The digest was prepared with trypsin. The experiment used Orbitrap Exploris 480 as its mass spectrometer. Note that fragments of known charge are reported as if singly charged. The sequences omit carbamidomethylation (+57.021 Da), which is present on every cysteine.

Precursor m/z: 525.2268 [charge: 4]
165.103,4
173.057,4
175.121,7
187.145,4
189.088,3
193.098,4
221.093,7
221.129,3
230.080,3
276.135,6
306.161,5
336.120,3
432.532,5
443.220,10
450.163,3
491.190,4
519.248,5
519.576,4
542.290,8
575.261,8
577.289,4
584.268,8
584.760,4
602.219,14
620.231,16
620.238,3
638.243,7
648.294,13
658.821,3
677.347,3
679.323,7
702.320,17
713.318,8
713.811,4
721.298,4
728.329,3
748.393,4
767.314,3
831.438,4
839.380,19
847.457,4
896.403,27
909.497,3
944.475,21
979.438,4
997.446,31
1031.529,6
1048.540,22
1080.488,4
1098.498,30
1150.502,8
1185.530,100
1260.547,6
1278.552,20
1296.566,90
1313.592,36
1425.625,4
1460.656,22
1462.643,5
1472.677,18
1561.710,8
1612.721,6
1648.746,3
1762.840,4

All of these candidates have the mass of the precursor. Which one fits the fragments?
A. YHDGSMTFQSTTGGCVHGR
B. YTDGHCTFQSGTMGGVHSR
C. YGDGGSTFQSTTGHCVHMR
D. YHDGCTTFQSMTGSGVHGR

Choose C, YGDGGSTFQSTTGHCVHMR.

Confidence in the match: 0.99
Matched peaks: 173.06 int. GD | 175.12 y1 | 189.09 int. ST | 193.10 a2 | 221.09 b2 | 230.08 int. GDG | 276.14 int. FQ | 306.16 y2 | 336.12 b3 | 443.22 y3 | 450.16 b5 | 542.29 y4 | 584.27 y10-H2O(2+) | 584.76 y10-NH3(2+) | 620.23 b7-H2O | 638.24 b7 | 648.29 y11-H2O(2+) | 702.32 y5 | 839.38 y6 | 896.40 y7 | 979.44 y8-H2O | 997.45 y8 | 1080.49 y9-H2O | 1098.50 y9 | 1185.53 y10 | 1296.57 y11-NH3 | 1313.59 y11 | 1460.66 y12 | 1561.71 y13 | 1648.75 y14